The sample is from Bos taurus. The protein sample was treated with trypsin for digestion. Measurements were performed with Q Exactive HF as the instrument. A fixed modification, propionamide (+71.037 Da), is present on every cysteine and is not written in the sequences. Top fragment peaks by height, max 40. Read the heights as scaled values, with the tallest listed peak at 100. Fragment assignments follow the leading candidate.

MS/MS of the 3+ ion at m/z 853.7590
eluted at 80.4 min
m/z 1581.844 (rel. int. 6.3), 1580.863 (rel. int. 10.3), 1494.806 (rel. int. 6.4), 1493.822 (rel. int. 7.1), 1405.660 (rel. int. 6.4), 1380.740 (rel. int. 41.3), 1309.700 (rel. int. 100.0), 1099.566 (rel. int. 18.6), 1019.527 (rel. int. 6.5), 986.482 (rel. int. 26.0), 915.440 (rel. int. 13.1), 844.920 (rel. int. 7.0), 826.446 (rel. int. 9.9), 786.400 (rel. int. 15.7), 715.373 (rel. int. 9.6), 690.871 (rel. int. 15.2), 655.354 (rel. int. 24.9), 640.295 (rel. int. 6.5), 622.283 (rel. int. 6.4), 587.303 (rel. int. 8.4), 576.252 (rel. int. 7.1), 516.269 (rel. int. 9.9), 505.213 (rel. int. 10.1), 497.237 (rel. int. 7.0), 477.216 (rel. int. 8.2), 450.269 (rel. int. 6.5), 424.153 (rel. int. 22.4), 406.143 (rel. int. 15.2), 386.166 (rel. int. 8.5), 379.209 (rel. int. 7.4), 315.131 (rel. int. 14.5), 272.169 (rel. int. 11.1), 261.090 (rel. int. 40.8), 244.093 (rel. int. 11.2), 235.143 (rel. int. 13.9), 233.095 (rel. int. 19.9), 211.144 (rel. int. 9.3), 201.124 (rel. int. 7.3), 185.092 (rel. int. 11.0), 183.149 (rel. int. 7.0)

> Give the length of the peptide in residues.
24 residues long.

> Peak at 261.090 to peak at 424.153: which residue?
Measured gap 163.063 versus residue mass 163.063: a match to tyrosine (Y).

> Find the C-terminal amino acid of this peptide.
R = arginine.

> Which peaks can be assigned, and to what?
y3: 379.209
y4: 516.269
y5: 587.303
y7: 786.400
y8: 915.440
y9: 986.482
y10: 1099.566
y12: 1309.700
y12++: 655.354
y13: 1380.740
y13++: 690.871
y14: 1493.822
y15: 1580.863
y16++: 826.446
b2: 261.090
b3: 424.153
b3-H2O: 406.143
b4-H2O: 505.213
b5-H2O: 576.252
a2: 233.095
internal-PI-CO: 183.149
internal-SI: 201.124
internal-PI: 211.144
internal-NE: 244.093
internal-ANE: 315.131
internal-AANE: 386.166

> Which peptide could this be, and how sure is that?
* EMYVAANEASIAPILAEAQAHFGR [0.99]

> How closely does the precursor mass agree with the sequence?
Error in ppm: -1.4 (calculated m/z 853.7602).